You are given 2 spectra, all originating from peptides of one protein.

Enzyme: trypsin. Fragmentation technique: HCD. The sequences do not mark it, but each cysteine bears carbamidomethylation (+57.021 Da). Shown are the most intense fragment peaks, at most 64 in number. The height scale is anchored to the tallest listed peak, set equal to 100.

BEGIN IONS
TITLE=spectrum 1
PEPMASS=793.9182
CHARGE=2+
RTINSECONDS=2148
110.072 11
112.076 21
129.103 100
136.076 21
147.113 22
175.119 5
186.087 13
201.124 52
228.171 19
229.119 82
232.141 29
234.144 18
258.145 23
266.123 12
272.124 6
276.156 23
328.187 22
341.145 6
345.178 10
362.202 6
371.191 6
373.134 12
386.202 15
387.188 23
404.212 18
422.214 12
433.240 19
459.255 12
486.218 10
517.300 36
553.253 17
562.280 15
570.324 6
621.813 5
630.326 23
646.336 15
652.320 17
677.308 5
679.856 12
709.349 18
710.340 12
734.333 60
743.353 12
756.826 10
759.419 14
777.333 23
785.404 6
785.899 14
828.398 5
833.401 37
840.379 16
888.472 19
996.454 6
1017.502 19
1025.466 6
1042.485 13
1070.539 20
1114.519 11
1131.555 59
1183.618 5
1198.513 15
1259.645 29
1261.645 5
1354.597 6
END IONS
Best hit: DLVKNEELEIQEK
Probability correct: 99%
What each peak is: 129.10 y1-H2O, 229.12 b2, 1131.56 y9, 201.12 a2, 517.30 y4, 1259.65 y10, 258.15 y2-H2O, 387.19 y3-NH3, 630.33 y10++, 276.16 y2, 328.19 b3, 147.11 y1, 1070.54 b9, 888.47 y7, 228.17 VK internal, 1017.50 y8, 404.21 y3, 386.20 y3-H2O, 646.34 y5, 759.42 y6, 373.13 NEE internal, 679.86 y11++, 1114.52 y9-NH3, 486.22 NEEL internal, 570.32 b5, 785.40 precursor-NH3++, 371.19 EIQ internal, 621.81 y10-NH3++, 1183.62 b10, 828.40 b7

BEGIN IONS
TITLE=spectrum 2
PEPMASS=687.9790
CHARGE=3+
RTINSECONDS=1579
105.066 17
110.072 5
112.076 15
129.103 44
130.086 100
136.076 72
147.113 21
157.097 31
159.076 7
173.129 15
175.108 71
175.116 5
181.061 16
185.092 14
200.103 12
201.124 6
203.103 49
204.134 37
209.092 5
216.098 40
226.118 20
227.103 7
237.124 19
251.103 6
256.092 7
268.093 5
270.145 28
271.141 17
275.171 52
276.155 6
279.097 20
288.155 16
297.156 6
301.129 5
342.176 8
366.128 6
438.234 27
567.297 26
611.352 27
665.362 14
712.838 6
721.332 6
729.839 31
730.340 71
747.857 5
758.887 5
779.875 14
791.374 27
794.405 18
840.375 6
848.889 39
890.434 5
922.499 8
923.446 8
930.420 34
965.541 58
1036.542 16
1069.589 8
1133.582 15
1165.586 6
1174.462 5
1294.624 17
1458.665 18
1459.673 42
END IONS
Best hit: TTYDSAEEENKENLYAGK
Probability correct: 99%
What each peak is: 130.09 y1-NH3, 136.08 imm. Y, 175.11 a2, 275.17 y3, 203.10 b2, 129.10 y1-H2O, 848.89 y15++, 204.13 y2, 930.42 y16++, 438.23 y4, 791.37 y14++, 147.11 y1, 279.10 YD internal, 794.41 y7, 1294.62 y11, 1036.54 y9, 185.09 b2-H2O, 665.36 y6, 922.50 y8, 159.08 SA internal, 251.10 YD-CO internal, 840.38 y15-NH3++, 1165.59 y10, 366.13 YDS internal, 747.86 y13++

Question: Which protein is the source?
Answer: Claspin (CLSPN, Q9HAW4, Homo sapiens).

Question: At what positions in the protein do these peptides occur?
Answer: TTYDSAEEENKENLYAGK (79-96), DLVKNEELEIQEK (400-412).

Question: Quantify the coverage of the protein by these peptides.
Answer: 31 of 1339 residues; coverage 2%.